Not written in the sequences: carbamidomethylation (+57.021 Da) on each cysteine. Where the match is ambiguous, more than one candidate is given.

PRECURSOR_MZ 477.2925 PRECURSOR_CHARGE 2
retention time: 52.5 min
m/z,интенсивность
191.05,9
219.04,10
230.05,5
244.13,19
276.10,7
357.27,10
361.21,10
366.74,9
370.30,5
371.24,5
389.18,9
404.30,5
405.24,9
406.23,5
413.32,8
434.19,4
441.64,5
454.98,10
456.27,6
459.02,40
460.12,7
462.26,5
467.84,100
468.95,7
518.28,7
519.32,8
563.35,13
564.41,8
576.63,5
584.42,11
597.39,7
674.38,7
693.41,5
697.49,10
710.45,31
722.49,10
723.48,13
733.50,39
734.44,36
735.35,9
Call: AGQLQVLPK
Assignment confidence: 99%
Mods: none
Calculated monoisotopic mass: 952.5706 Da
Error: -0.1 ppm
Matched intensity: 40%
Protein: Iron ABC transporter, periplasmic iron-binding protein (MXAN_0770, Q1DE87)
Taxon: Myxococcus xanthus
Neutral mass: 952.570 Da
Order not shown by the fragments: A1-G2, P8-K9
Assignments:
parent-H2O++: 467.84
b7: 710.45
y2: 244.13
y5: 584.42
y6: 697.49
y3: 357.27
y7++: 413.32
b6: 597.39
y4: 456.27
b7-NH3: 693.41
b4: 370.30

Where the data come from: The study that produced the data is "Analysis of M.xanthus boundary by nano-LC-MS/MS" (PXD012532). The material is from Myxococcus xanthus DK 1622. Sample conditions: strain: DK1622; material: colony cells from interaction zone; medium: CTT agar (1.5%); pairing: wild type with wild type (non-boundary); genotype: wild type. The protein sample was treated with trypsin for digestion. Fragment spectra were generated by CID and measured on LTQ Orbitrap Velos. The fragment scans are low resolution (about ±0.5 m/z).